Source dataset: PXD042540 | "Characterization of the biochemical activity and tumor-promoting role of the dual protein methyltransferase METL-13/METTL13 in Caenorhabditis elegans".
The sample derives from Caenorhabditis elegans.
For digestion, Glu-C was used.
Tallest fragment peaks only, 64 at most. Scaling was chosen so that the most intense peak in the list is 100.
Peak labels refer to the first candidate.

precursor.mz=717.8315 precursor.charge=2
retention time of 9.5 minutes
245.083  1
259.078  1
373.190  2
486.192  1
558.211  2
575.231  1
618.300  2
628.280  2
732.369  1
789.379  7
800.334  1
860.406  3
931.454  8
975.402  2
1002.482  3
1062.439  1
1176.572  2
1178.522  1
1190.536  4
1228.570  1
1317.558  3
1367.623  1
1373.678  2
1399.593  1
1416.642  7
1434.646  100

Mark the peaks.
618.300 [y_6+]; 789.379 [y_8+ +GN]; 860.406 [y_9+ +A]; 931.454 [y_10+ +A]; 1002.482 [y_11+ +A]; 1176.572 [y_13+ +SS]; 575.231 [b_7+]; 975.402 [b_12+]; 1062.439 [b_13+ +S]; 1190.536 [b_14+ +K]; 486.192 [b_6-H2O+]; 558.211 [b_7-NH3+]; 628.280 [b_8-H2O+]; 1434.646 [parent+]

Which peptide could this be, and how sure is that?
NGSSSAAAGNSASKPE
Reliability: 0.99